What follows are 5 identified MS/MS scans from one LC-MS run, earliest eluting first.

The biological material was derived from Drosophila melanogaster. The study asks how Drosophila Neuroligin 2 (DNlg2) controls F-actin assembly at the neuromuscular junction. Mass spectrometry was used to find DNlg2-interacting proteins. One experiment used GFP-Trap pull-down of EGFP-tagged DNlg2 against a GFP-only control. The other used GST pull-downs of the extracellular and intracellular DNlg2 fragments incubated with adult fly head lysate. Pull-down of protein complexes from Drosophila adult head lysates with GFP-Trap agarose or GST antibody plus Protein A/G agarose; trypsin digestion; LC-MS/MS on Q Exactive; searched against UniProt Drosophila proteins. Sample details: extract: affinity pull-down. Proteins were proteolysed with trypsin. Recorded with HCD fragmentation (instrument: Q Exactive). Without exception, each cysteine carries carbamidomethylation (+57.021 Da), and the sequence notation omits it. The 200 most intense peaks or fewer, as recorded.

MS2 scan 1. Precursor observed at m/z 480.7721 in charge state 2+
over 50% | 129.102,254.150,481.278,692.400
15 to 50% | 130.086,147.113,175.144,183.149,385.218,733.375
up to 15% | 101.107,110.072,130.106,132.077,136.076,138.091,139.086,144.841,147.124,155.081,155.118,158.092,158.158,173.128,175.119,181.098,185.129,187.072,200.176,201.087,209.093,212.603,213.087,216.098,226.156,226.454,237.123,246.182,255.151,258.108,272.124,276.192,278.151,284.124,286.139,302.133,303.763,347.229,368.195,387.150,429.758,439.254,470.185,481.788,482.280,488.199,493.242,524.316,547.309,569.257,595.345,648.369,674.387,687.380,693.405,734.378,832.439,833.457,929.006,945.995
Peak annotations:
y_1	147.113
y_2	246.182
y_3	347.229
y_5	547.309
y_7	733.375
y_8	832.439
y_1-H2O	129.102
y_1-NH3	130.086
a_1	101.107
a_2	200.176
y_1-H2O 13C	130.106
y_7 13C	734.378
Best hit: KVDAAETVK (high)

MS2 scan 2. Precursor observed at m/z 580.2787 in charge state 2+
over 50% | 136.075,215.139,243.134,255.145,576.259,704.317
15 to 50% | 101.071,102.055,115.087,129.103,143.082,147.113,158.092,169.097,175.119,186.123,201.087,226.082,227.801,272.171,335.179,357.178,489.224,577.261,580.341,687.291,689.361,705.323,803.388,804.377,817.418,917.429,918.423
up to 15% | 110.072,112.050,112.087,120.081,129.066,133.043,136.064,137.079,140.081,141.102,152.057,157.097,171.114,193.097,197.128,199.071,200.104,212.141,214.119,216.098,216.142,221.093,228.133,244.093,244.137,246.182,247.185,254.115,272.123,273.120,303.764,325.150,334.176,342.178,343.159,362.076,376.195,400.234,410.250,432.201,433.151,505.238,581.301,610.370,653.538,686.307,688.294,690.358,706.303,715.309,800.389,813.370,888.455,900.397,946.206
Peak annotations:
y_1	175.119
y_2	272.171
y_3	432.201
y_4	489.224
y_5	576.259
y_6	704.317
y_7	803.388
y_8	917.429
b_2	243.134
b_3	357.178
y_1-NH3	158.092
y_2-NH3	255.145
y_6-H2O	686.307
y_6-NH3	687.291
y_8-NH3	900.397
a_2	215.139
internal NV-CO	186.123
internal NV	214.119
internal QS	216.098
internal EN-H2O	226.082
internal VQ	228.133
internal EN	244.093
internal QSG	273.120
internal ENV-H2O	325.150
internal NVQ	342.178
internal ENV	343.159
internal QSGC	433.151
immonium Q	101.071
immonium E	102.055
immonium R-NH3	112.087
immonium C(cam)	133.043
a_2 13C	216.142
b_2 13C	244.137
y_5 13C	577.261
y_6-NH3 13C	688.294
y_6 13C	705.323
Best hit: LENVQSGCPR (very high)

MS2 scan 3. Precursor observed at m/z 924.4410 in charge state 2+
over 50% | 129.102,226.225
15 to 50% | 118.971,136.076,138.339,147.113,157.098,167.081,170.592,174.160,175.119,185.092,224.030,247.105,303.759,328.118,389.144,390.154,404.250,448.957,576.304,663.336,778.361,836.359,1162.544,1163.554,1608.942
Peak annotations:
y_1	147.113
y_3	404.250
y_5	576.304
y_6	663.336
y_7	778.361
y_11	1162.544
b_3	389.144
y_1-H2O	129.102
a_2	247.105
immonium Y	136.076
y_11 13C	1163.554
Best hit: [Gln->pyro-Glu]-QYNPSLAEAIDSGDKEK (high)

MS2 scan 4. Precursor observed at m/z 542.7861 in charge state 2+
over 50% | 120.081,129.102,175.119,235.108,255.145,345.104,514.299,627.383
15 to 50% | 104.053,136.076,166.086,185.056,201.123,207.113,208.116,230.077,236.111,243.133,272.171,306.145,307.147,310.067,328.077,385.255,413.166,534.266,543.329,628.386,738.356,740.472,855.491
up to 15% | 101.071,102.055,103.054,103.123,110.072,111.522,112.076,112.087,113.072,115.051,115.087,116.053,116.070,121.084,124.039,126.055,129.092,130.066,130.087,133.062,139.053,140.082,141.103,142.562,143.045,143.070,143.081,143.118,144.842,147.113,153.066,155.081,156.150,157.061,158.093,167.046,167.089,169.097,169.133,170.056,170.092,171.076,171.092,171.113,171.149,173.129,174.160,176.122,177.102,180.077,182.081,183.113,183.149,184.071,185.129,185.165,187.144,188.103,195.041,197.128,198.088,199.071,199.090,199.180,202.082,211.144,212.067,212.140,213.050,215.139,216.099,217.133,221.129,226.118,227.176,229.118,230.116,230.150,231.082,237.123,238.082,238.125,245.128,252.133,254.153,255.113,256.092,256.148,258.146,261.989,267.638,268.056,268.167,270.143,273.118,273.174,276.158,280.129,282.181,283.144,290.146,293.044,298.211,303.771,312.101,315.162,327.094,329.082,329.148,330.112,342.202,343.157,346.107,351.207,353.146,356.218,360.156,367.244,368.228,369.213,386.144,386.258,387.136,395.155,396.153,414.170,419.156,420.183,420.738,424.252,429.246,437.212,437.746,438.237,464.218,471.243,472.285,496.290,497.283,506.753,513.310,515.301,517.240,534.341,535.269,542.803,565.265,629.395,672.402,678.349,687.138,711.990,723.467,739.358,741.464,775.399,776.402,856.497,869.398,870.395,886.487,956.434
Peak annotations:
y_1	175.119
y_2	272.171
y_3	385.255
y_4	514.299
y_5	627.383
y_6	740.472
y_7	855.491
b_2	230.077
b_3	345.104
y_1-NH3	158.093
y_2-NH3	255.145
y_3-H2O	367.244
y_3-NH3	368.228
y_4-H2O	496.290
b_2-H2O	212.067
b_2-NH3	213.050
b_3-H2O	327.094
b_3-NH3	328.077
a_2	202.082
precursor-NH3 2+	534.266
internal DLL	342.202
internal LLE	356.218
internal DLLE	471.243
immonium E	102.055
immonium R-NH3	112.087
y_1 13C	176.122
b_2 13C	231.082
y_2-NH3 13C	256.148
y_2 13C	273.174
b_3-NH3 13C	329.082
b_3 13C	346.107
y_3 13C	386.258
y_4 13C	515.301
y_5 13C	628.386
y_5 13C2	629.395
y_7 13C	856.497
Best hit: DNDLLELPR (very high)

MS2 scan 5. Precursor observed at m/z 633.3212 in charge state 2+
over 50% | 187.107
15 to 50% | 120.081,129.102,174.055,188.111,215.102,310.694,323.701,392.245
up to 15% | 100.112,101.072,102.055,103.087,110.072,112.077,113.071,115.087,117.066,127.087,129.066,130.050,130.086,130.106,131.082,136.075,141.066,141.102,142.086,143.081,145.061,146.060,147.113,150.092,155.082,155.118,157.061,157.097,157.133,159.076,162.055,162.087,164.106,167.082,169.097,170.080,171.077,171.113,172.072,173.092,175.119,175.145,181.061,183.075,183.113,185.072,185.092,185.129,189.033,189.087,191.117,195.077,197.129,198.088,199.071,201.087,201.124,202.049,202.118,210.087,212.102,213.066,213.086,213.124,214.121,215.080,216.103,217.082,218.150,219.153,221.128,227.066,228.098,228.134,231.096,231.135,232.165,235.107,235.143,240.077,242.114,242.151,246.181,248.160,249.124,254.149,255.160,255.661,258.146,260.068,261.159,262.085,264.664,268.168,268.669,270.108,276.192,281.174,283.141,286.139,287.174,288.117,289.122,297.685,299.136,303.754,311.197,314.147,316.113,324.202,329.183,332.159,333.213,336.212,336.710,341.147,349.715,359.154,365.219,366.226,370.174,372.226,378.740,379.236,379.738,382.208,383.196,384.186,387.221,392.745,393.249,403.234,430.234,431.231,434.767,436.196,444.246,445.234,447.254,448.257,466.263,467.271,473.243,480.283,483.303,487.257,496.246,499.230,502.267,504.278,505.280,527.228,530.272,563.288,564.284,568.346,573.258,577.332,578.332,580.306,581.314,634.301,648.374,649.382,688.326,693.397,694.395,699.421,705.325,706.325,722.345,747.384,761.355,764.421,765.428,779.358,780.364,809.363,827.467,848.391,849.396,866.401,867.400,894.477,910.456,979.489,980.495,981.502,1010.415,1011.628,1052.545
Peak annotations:
y_1	147.113
y_2	218.150
y_3	365.219
y_4	466.263
y_5	580.306
y_6	693.397
y_7	764.421
b_2	215.102
b_3	286.139
b_6	573.258
y_1-H2O	129.102
y_1-NH3	130.086
y_2-NH3	201.124
y_4-H2O	448.257
y_5-NH3	563.288
a_2	187.107
a_3	258.146
internal ASE-H2O	270.108
internal ASE	288.117
internal LNT	329.183
internal ASEA	359.154
immonium E	102.055
immonium F	120.081
y_1-H2O 13C	130.106
a_2 13C	188.111
y_2 13C	219.153
internal ASE 13C	289.122
Best hit: DVASEALNTFAK (very high)